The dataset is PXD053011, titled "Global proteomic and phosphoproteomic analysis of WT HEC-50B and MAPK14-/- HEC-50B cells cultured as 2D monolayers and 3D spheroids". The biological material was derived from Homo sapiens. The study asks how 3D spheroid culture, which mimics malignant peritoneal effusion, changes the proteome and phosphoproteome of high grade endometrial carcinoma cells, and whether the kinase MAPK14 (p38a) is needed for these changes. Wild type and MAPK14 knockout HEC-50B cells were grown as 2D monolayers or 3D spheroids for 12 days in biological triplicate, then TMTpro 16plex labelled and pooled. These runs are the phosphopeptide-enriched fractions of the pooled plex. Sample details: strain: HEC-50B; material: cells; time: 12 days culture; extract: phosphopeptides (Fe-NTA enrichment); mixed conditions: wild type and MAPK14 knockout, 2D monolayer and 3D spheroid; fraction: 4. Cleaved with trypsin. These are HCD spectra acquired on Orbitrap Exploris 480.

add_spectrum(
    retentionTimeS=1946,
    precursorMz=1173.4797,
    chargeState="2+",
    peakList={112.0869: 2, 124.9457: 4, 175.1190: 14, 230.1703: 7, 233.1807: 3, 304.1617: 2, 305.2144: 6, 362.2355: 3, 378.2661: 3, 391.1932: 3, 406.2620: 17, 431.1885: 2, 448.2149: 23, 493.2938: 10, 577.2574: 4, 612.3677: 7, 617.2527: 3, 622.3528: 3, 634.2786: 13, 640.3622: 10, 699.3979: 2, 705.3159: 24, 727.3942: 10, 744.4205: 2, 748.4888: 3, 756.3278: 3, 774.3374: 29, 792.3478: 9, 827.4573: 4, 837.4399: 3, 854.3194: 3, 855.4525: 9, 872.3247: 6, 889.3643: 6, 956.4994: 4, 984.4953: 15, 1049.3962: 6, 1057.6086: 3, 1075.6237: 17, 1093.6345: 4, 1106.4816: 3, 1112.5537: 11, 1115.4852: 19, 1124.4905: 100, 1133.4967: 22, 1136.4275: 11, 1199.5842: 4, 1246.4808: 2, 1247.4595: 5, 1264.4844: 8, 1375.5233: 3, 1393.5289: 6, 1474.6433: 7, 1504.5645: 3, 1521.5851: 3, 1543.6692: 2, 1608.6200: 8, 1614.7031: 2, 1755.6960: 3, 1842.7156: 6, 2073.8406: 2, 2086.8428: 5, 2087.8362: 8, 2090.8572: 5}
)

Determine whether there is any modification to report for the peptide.
Yes, it carries a TMTpro tag on the N-terminus, carbamidomethylation on C9 and phosphorylation on S11.

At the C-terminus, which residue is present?
R (arginine).

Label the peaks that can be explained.
175.12 is y1 +R, 304.16 is y2 +E, 391.19 is y3 +S, 448.21 is y4 +G, 577.26 is y5 +E, 634.28 is y6 +G, 705.32 is y7 +A, 406.26 is b1 +(tmtpro)-T, 493.29 is b2 +S, 640.36 is b3 +F, 727.39 is b4 +S, 855.45 is b5 +Q, 984.50 is b6 +E, 1112.55 is b7 +Q, 1199.58 is b8 +S, 1474.64 is b10 +C(cam)D, 431.19 is y4-17, 617.25 is y6-17, 774.34 is y8-98, 889.36 is y9-98, 1049.40 is y10-98, 1136.43 is y11-98, 1264.48 is y12-98, 1393.53 is y13-98, 1521.59 is y14-98, 1608.62 is y15-98, 1755.70 is y16-98, 1842.72 is y17-98, 622.35 is b3-18, 837.44 is b5-18, 1543.67 is b11-98, 1614.70 is b12-98, 378.27 is a1, 612.37 is a3, 699.40 is a4, 827.46 is a5, 956.50 is a6, 1124.49 is parent-98^2+, 112.09 is immonium R-17, 305.21 is intact tag

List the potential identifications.
(tmtpro)-TSFSQEQSC(cam)DS(ph)AGEGSER
Chance of being right: 0.99

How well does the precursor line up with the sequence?
We calculate m/z 1173.4793, so the error is +0.4 ppm.

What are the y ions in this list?
y1, y2, y3, y4, y5, y6 and y7.

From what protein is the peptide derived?
Rho GTPase-activating protein 12 (ARHGAP12, Q8IWW6), residues 191 to 208.